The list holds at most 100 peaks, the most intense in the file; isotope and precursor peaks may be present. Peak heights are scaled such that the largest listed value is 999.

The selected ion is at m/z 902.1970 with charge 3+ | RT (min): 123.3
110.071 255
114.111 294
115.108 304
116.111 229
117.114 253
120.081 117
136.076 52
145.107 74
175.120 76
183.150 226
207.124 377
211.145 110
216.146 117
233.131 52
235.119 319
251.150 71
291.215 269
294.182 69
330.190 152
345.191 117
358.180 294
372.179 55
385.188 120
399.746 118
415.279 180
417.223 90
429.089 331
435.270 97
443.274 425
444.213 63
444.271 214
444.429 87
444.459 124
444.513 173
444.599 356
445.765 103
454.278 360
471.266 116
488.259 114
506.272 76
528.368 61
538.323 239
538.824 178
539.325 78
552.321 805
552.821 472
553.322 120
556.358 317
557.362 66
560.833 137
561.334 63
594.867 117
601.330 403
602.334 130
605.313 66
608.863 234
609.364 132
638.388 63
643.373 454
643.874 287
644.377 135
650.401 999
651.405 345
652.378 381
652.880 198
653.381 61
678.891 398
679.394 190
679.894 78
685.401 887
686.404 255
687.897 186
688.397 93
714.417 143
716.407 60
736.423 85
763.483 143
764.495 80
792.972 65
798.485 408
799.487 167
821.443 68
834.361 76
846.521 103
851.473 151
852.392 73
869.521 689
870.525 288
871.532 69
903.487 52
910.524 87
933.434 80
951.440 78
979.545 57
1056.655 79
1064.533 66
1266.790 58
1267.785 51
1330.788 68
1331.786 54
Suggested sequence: [iTRAQ4plex]-ANLLEIAPHLSAPLPIM[Oxidation]LPVYK[iTRAQ4plex] (confidence 0.99)
Chemical formula: C122[13C]6H210N28[15N]2O31S; Calculated monoisotopic mass: 2703.5641 Da; Precursor error: +1.9 ppm; Backbone bonds with an ion: 18 of 21; Source protein: Glycerol-3-phosphate dehydrogenase, mitochondrial (GPD2, P43304); Location: 145-166; Order not fixed by the main ion series: P8-H9, P15-I16, P19-V20
Labelled peaks: 291.22 (y1) | 454.28 (y2) | 650.40 (y4) | 763.48 (y5) | 910.52 (y6) | 560.83 (y8++) | 1330.79 (y10) | 216.15 (b1) | 330.19 (b2) | 443.27 (b3) | 556.36 (b4) | 685.40 (b5) | 798.49 (b6) | 869.52 (b7) | 552.32 (b9++) | 608.86 (b10++) | 652.38 (b11++) | 687.90 (b12++) | 736.42 (b13++) | 792.97 (b14++) | 846.52 (y6-CH4SO) | 1056.66 (y8-CH4SO) | 1266.79 (y10-CH4SO) | 643.37 (b11-H2O++) | 678.89 (b12-H2O++) | 415.28 (a3) | 528.37 (a4) | 183.15 (internal-PL-CO) | 207.12 (internal-PH-CO) | 211.15 (internal-PL) | 235.12 (internal-PH) | 251.15 (internal-HL) | 358.18 (internal-PIM[Oxidation]) | 471.27 (internal-LPIM[Oxidation]) | 506.27 (internal-PHLSA) | 110.07 (imm H) | 136.08 (imm Y) | 145.11 (intact tag) | 114.11 (reporter ion) | 115.11 (reporter ion) | 116.11 (reporter ion) | 117.11 (reporter ion) | 444.27 (b3 13C) | 552.82 (b9++ 13C) | 553.32 (b9++ 13C2) | 557.36 (b4 13C) | 561.33 (y8++ 13C) | 609.36 (b10++ 13C) | 643.87 (b11-H2O++ 13C) | 644.38 (b11-H2O++ 13C2) | 651.41 (y4 13C) | 652.88 (b11++ 13C) | 653.38 (b11++ 13C2) | 679.39 (b12-H2O++ 13C) | 679.89 (b12-H2O++ 13C2) | 686.40 (b5 13C) | 688.40 (b12++ 13C) | 764.50 (y5 13C) | 799.49 (b6 13C) | 870.53 (b7 13C) | 871.53 (b7 13C2) | 1267.79 (y10-CH4SO 13C) | 1331.79 (y10 13C)

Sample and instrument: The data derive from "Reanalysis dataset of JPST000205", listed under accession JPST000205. The sample derives from Homo sapiens. Conditions of this sample: strain: HCT116; material: cells; health: colorectal cancer; itraq mix: metastatic clone (116, 117) vs non-metastatic parent clone (114, 115). Digestion: trypsin. Tandem mass spectra were obtained on LTQ Orbitrap Velos.